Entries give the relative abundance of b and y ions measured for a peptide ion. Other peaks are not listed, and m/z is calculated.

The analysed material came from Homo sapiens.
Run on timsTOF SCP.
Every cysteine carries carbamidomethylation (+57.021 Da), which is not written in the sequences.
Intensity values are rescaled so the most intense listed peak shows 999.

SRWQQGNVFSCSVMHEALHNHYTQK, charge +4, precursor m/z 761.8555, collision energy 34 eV
* 857.401  999 = b7
* 971.438  902 = y16++
* 429.204  859 = b7++
* 956.470  834 = b8
* 1044.973  691 = y17++
* 478.738  655 = b8++
* 927.922  579 = y15++
* 847.907  430 = y14++
* 754.857  352 = y12++
* 558.278  343 = b4
* 686.337  284 = b5
* 743.358  248 = b6
* 343.672  231 = b5++
* 689.337  198 = y11++
* 430.220  195 = b3
* 464.225  183 = y7++
* 804.391  183 = y13++
* 790.384  180 = y6
* 376.219  158 = y3
* 552.273  158 = b9++
* 539.282  147 = y4
* 1002.944  124 = b17++
* 1094.507  118 = y18++
* 620.807  111 = y10++
* 676.341  111 = y5
* 1059.486  110 = b18++
* 927.443  104 = y7
* 967.425  101 = b16++
* 1103.538  101 = b9
* 279.643  94 = b4++
* 595.789  91 = b10++
* 244.140  89 = b2
* 372.183  79 = b6++
* 768.854  75 = b13++
* 1240.607  74 = y10
* 520.767  72 = y8++
* 1040.527  71 = y8
* 1185.037  61 = b20++
* 1190.570  61 = b10
* 275.171  60 = y2
* 902.904  60 = b15++
* 1180.039  57 = y20++
* 1151.528  51 = y19++
* 675.804  51 = b11++
* 834.375  50 = b14++
* 556.286  47 = y9++
* 338.674  45 = y5++
* 719.320  42 = b12++
* 1253.566  40 = b21++
* 1128.015  37 = b19++
* 395.696  36 = y6++
* 1350.601  27 = b11
* 1377.666  19 = y11
* 1667.742  19 = b14
* 1111.564  17 = y9
* 1308.098  17 = y22++
* 1437.633  16 = b12
* 1508.706  8 = y12

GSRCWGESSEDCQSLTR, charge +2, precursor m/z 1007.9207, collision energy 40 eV
* 1008.441  999 = y8
* 764.372  318 = y6
* 1007.400  277 = b9
* 647.272  246 = b5
* 1251.469  205 = b11
* 461.193  199 = b4
* 476.283  166 = y4
* 833.336  160 = b7
* 1182.505  160 = y10
* 1311.548  138 = y11
* 879.399  127 = y7
* 1136.443  113 = b10
* 604.341  91 = y5

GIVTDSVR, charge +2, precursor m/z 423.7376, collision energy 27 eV
* 577.294  999 = y5
* 676.362  528 = y6
* 476.246  371 = y4
* 361.219  299 = y3
* 270.181  241 = b3